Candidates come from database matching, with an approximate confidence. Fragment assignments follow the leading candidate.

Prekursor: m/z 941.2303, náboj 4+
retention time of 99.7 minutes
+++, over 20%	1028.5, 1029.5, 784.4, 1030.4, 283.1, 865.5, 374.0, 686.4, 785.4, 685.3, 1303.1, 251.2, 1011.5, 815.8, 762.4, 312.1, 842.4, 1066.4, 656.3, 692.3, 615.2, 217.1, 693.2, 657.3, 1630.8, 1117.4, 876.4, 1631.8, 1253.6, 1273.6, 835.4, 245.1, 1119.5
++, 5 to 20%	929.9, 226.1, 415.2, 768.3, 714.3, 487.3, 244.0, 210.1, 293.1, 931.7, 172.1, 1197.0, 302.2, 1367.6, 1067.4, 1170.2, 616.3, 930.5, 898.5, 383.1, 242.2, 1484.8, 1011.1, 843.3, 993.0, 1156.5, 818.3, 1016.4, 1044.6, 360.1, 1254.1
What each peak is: 283.1: b3, 312.1: y2, 383.1: y3, 656.3: b6, 685.3: b12^2, 815.8: y13^2, 818.3: y6, 865.5: y14^2, 929.9: y15^2, 1011.1: y16^2, 1028.5: y8, 1029.5: y8 M+1, 1044.6: b9, 1066.4: b18^2 or y17-18^2, 1156.5: y9, 1197.0: y19^2, 1254.1: y20^2, 1303.1: y21^2, 1367.6: b23^2 or y11-17, 1630.8: y13, 1631.8: y13 M+1
Candidate sequences:
#1 PGQPFELQFLVLENEYQVFVNNKPIC(cam)QFAHR 0.98
Modified residues: carbamidomethylation on C26; Chemical formula: C174H257N45O47S; Theoretical neutral mass: 3760.8824 Da; Error: +2.6 ppm; Intensity explained: 39%; Backbone bonds with an ion: 15 of 30; Order not fixed by the main ion series: P1-Q3, P4-E6, L7-F9, E13-E15, F19-N22, P24-I25, C26-F28, H30-R31

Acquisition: Proteolysis was carried out with trypsin. Acquired with HCD fragmentation. The fragment scans are low resolution (about ±0.5 m/z).